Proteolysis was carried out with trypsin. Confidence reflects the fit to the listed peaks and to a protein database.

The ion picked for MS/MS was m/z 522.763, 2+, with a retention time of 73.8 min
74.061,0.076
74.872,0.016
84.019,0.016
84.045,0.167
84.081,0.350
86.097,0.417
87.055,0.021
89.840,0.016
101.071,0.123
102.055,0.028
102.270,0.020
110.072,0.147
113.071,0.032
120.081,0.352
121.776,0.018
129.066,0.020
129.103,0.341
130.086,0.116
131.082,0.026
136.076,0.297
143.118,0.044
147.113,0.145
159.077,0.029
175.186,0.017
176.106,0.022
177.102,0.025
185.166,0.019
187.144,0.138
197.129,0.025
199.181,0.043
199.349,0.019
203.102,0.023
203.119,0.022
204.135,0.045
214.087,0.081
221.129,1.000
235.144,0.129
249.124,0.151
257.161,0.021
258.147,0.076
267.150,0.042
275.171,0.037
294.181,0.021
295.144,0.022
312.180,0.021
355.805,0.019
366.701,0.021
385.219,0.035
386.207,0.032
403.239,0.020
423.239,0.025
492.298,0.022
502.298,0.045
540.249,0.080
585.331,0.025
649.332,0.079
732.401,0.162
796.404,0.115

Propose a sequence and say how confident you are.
{"TFFM(ox)VQQK": 0.99}

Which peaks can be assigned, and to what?
74.061  a1
84.045  immonium Q-NH3
84.081  immonium K-NH3
101.071  immonium Q
120.081  immonium F
129.103  y1-H2O
130.086  y1-NH3
147.113  y1
221.129  a2
249.124  b2
257.161  y2-H2O
258.147  y2-NH3
267.150  FF-CO internal
275.171  y2
295.144  FF internal
385.219  y3-H2O
386.207  y3-NH3
502.298  y4
585.331  y5-CH4SO
649.332  y5
732.401  y6-CH4SO
796.404  y6

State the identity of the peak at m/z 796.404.
That's y6 at m/z 796.404, in other words the last 6 residues (FMVQQK), charge 1+.